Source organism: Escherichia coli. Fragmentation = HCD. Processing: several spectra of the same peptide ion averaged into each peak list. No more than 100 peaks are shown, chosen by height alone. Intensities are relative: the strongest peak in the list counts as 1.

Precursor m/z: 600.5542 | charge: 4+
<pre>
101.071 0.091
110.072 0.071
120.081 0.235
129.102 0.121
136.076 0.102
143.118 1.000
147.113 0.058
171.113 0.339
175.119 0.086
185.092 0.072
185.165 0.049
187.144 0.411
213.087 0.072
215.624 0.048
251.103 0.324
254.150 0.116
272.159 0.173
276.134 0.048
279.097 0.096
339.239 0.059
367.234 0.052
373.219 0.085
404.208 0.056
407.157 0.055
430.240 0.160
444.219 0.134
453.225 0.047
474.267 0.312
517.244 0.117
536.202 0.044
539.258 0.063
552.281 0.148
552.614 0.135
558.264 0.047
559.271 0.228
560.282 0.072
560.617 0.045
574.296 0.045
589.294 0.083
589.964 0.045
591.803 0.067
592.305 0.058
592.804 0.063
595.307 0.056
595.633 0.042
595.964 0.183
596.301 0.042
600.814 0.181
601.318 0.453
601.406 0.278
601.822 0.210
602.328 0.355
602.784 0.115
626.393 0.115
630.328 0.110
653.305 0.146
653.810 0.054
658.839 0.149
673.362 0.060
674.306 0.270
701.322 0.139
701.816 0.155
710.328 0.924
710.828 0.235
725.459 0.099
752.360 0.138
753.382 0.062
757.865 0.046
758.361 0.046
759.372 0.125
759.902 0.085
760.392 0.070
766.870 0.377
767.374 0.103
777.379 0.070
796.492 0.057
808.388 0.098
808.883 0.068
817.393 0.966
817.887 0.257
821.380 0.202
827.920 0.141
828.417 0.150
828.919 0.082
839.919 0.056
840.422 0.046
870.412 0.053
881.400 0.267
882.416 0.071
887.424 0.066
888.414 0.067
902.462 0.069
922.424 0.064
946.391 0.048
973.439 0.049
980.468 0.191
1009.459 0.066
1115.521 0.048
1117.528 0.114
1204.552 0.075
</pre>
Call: E(-18.01)EKARGITINTSHVEYDTPTR
Certainty: 99%
Formula: C102H163N31O36
Matched intensity: 54%
Stretches of unproven order: E1-K3, A4-I7, P19-T20
Ion assignments: imm. H (110.072), imm. Y (136.076), internal GI-28 (143.118), internal GI (171.113), y1 (175.119), b3^2 (185.092), a2 (213.087), internal YD-28 (251.103), internal GIT-18 (254.150), internal GIT (272.159), internal YD (279.097), y3 (373.219), y4 (474.267), y9^2 (559.271), y5 (589.294), y10^2 (602.784), y11^2 (653.305), y11^2 iso1 (653.810), y12-18^2 (701.322), y12-17^2 (701.816), y12^2 (710.328), y12^2 iso1 (710.828), y6 (752.360), y13-18^2 (757.865), y13-18^2 iso1 (758.361), b14^2 (759.902), b14^2 iso1 (760.392), y13^2 (766.870), y13^2 iso1 (767.374), y14-18^2 (808.388), y14-18^2 iso1 (808.883), y14^2 (817.393), y14^2 iso1 (817.887), y7 (881.400), y7 iso1 (882.416), y8 (980.468), y9 (1117.528), y10 (1204.552)